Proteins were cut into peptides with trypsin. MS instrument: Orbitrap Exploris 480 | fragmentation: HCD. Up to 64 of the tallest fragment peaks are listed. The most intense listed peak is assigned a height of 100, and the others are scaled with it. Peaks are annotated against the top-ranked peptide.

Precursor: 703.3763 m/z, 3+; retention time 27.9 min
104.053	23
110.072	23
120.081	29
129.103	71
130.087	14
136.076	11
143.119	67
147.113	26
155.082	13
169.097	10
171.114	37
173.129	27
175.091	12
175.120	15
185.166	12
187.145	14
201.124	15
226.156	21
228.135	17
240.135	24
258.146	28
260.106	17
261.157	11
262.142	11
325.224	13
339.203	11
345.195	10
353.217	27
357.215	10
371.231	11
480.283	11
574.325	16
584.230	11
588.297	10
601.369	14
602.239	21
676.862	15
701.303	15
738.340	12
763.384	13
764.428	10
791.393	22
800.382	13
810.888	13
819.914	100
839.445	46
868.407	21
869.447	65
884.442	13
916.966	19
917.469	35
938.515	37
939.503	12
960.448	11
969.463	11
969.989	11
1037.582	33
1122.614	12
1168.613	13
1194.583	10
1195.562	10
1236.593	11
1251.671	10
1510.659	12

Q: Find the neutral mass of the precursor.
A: (m/z − 1.00728) × 3 = 2107.107 Da.

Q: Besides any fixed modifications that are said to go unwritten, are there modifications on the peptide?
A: No.

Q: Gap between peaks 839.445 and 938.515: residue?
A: The distance between the peaks is 99.070, which fits the residue mass of valine (V), 99.068.

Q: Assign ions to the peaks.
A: y1 +K at 147.113, y2 +D at 262.142, y6 at 574.325, y8 +HQ at 839.445, y9 +V at 938.515, y10 +V at 1037.582, y12 +DV at 1251.671, y13^2 +T at 676.862, y16^2 +GGD at 791.393, y17^2 +G at 819.914, y18^2 +V at 869.447, b2 +GL at 171.114, b3 +S at 258.146, b4 +I at 371.231, y1-H2O at 129.103, y1-NH3 at 130.087, y19-NH3^2 at 917.469, b3-H2O at 240.135, b4-H2O at 353.217, a2 at 143.119, int. LS-CO at 173.129, int. LS at 201.124, int. SIVG at 357.215, H immonium at 110.072

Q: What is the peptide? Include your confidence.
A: {"GLSIVGGGDTDVVVHQAGLADK": 0.99}

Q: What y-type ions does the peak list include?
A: y1, y2, y6, y8, y9, y10, y12, y13, y16, y17 and y18.

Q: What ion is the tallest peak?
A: The identity of the m/z 819.914 peak is y17^2: the last 17 residues (GGGDTDVVVHQAGLADK), charge 2+.

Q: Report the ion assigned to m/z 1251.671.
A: Ion: y12. m/z: 1251.671. Corresponds to the last 12 residues (DVVVHQAGLADK), charge 1+.